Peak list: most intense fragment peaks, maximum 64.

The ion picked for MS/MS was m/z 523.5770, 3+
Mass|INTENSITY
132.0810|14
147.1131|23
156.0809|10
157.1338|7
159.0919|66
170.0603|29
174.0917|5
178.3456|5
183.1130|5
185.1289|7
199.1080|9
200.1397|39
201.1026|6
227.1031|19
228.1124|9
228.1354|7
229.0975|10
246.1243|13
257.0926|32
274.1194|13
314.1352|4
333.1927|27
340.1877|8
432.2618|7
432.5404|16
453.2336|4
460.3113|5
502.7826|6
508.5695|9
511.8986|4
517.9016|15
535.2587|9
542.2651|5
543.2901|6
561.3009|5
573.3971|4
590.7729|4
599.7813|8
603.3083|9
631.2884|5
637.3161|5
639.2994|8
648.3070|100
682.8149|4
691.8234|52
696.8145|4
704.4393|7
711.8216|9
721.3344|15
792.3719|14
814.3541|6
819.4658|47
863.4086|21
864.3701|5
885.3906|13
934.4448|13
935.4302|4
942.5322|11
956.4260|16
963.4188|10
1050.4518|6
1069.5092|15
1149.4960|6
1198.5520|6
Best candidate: no confident match
Neutral mass: 1567.709 Da

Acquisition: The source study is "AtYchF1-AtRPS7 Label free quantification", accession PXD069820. The sample material stems from Arabidopsis thaliana. Sample conditions: material: whole seedlings; time: 11 days old. The digestion used trypsin. Mass spectrometer Orbitrap Fusion Lumos, fragmentation HCD.